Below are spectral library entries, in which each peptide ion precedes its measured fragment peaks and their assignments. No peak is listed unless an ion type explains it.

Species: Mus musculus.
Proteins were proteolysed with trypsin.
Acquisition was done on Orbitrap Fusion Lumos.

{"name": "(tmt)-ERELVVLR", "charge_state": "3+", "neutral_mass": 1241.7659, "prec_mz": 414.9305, "msms": [[157.109,6.3,"y1-H2O"],[158.093,27.0,"y1-NH3"],[175.119,100.0,"y1"],[185.165,16.5,"int(LV-CO)"],[199.145,8.6,"int(VV)"],[213.160,13.1,"int(LV)"],[230.171,48.8,"whole tag"],[243.135,8.3,"int(EL)"],[258.161,26.0,"b2^2"],[271.177,26.6,"y2-NH3"],[288.204,22.1,"y2"],[322.683,22.9,"b3^2"],[370.246,7.2,"y3-NH3"],[379.225,29.4,"b4^2"],[387.272,43.7,"y3"],[428.759,25.9,"b5^2"],[442.788,6.7,"y7^2"],[478.294,5.7,"b6^2"],[486.341,38.8,"y4"],[498.289,33.2,"b2-NH3"],[599.425,19.0,"y5"],[627.331,47.3,"b3-NH3"],[728.467,15.1,"y6"],[740.415,15.4,"b4-NH3"],[757.442,8.7,"b4"],[828.516,6.5,"a5"],[856.509,12.3,"b5"]]}
Probability: 0.99

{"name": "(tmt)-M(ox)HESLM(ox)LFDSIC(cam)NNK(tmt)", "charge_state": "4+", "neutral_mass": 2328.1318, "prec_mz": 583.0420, "msms": [[120.081,29.7,"Imm-F"],[133.043,49.8,"Imm-C(cam)"],[203.067,6.9,"int(DS)"],[230.171,100.0,"whole tag"],[275.082,8.7,"int(C(cam)N)"],[365.674,6.1,"b4^2"],[376.277,64.4,"y1"],[422.216,21.4,"b5^2"],[473.293,13.4,"y2-NH3"],[490.320,46.1,"y2"],[495.734,67.3,"b6^2"],[552.276,30.9,"b7^2"],[587.336,25.8,"y3-NH3"],[604.363,50.7,"y3"],[625.811,7.9,"b8^2"],[626.312,8.1,"b8^2+i"],[683.325,15.7,"b9^2"],[683.826,18.4,"b9^2+i"],[717.835,8.8,"b10-H2O^2"],[718.337,11.5,"b10-H2O^2+i"],[726.841,8.4,"b10^2"],[730.342,6.3,"b4"],[747.367,29.5,"y4-NH3"],[764.394,23.3,"y4"],[843.425,5.3,"b5"],[926.462,7.8,"b6-CH4SO"]]}
Probability: 0.99

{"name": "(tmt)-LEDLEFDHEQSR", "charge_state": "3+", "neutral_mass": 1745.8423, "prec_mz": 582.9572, "msms": [[120.081,77.2,"Imm-F"],[158.092,9.5,"y1-NH3"],[175.119,29.4,"y1"],[230.170,78.0,"whole tag"],[262.151,10.6,"y2"],[328.658,10.0,"y5^2"],[343.255,16.3,"b1"],[390.210,20.6,"y3"],[472.297,26.3,"b2"],[519.253,41.0,"y4"],[587.324,100.0,"b3"],[656.312,43.7,"y5"],[700.406,15.2,"b4"],[771.338,12.6,"y6"],[829.451,27.7,"b5"],[918.406,19.8,"y7"]]}
Probability: 0.99

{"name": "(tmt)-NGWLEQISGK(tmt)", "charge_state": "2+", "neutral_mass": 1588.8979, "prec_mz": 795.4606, "msms": [[159.092,6.5,"Imm-W"],[230.171,100.0,"whole tag"],[243.134,2.9,"int(LE)"],[244.108,4.2,"int(GW)"],[258.109,2.2,"int(EQ)"],[300.171,2.2,"int(WL)"],[316.219,10.9,"a1"],[344.214,25.4,"b1"],[357.193,3.7,"int(GWL)"],[371.193,4.3,"int(LEQ)"],[373.240,7.1,"a2"],[376.276,21.3,"y1"],[401.235,34.6,"b2"],[433.298,22.0,"y2"],[486.236,2.1,"int(GWLE)"],[520.330,41.0,"y3"],[559.320,38.3,"a3"],[570.288,3.8,"b3-NH3"],[587.315,40.5,"b3"],[633.414,17.8,"y4"],[672.404,7.8,"a4"],[700.399,25.4,"b4"],[743.461,2.4,"y5-H2O"],[744.446,8.3,"y5-NH3"],[761.473,12.6,"y5"],[786.946,5.6,"parent-NH3^2"],[801.447,8.5,"a5"],[812.417,3.6,"b5-NH3"],[829.442,34.3,"b5"],[872.505,3.2,"y6-H2O"],[890.515,15.1,"y6"],[929.505,9.2,"a6"],[940.475,5.5,"b6-NH3"],[957.500,28.4,"b6"],[1003.600,11.0,"y7"],[1042.588,2.6,"a7"],[1070.585,9.6,"b7"],[1157.616,3.5,"b8"],[1189.679,2.5,"y8"],[1246.700,5.1,"y9"]]}
Probability: 0.99

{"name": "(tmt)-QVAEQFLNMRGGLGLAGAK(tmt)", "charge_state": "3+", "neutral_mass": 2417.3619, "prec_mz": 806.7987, "msms": [[120.081,13.7,"Imm-F"],[171.113,3.3,"int(VA)"],[200.103,3.6,"int(AGA)"],[228.135,4.1,"int(LN)"],[230.171,100.0,"whole tag"],[258.109,3.1,"int(EQ)"],[329.147,3.9,"int(AEQ)"],[330.235,24.5,"a1"],[358.230,56.3,"b1"],[376.277,30.1,"y1"],[429.303,8.9,"a2"],[447.314,8.8,"y2"],[457.298,26.7,"b2"],[504.336,20.5,"y3"],[528.336,19.7,"b3"],[575.373,22.6,"y4"],[629.384,7.6,"a4"],[657.379,23.1,"b4"],[688.457,4.9,"y5"],[745.479,14.5,"y6"],[757.443,4.2,"a5"],[785.438,25.3,"b5"],[858.562,3.2,"y7"],[881.505,4.8,"y15^2"],[882.007,7.7,"y15^2+i"],[904.511,4.2,"a6"],[915.585,3.6,"y8"],[932.506,17.3,"b6"],[972.606,11.5,"y9"],[981.545,4.9,"y17^2"],[1031.076,5.8,"y18^2"],[1031.578,12.0,"y18^2+i"],[1045.591,7.8,"b7"],[1159.635,6.0,"b8"]]}
Probability: 0.99